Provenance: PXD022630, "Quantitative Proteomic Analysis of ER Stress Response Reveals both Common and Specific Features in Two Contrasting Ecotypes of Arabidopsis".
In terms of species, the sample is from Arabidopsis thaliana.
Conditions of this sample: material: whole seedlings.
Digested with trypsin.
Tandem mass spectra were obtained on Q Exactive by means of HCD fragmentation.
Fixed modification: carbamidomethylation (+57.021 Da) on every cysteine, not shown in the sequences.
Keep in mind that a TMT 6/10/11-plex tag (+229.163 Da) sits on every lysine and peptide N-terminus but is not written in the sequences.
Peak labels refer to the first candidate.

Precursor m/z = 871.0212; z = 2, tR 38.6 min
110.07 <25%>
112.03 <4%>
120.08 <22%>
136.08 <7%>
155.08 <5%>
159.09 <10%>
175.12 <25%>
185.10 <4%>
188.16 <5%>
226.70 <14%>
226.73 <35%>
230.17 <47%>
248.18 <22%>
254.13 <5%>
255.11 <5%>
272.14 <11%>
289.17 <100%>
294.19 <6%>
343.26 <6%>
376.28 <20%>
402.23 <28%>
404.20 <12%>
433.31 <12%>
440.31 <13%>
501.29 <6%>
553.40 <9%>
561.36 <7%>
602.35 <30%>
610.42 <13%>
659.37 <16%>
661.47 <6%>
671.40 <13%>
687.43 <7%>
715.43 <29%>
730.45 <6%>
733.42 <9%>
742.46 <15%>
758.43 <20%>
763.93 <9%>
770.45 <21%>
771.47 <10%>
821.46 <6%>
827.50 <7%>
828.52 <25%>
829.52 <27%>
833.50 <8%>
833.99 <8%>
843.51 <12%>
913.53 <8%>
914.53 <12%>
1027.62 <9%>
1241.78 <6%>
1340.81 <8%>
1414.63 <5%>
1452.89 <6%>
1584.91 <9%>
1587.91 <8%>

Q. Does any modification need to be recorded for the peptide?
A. The answer is yes: deamidation on N12.

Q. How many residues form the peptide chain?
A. It contains 14 residues.

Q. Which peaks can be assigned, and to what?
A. 175.12: y1, 289.17: y2, 404.20: y3, 913.53: y8, 402.23: b2, 501.29: b3, 602.35: b4, 715.43: b5, 828.52: b6, 1452.89: b12, 272.14: y2-NH3, 687.43: a5, 230.17: whole tag

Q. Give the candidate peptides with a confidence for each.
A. GDVTILPTLVVN[Deamidated]NR
P(correct): 95%
Close rivals: none in contention

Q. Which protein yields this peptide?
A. Vacuolar-sorting receptor 1 (VSR1, P93026), residues 364 to 377; it is shared, with other genes numbering 12.

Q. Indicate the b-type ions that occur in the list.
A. b2, b3, b4, b5, b6 and b12.

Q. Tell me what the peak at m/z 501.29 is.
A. At m/z 501.29: b3, corresponding to the first 3 residues (GDV), charge 1+.

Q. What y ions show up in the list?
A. y1, y2, y3 and y8.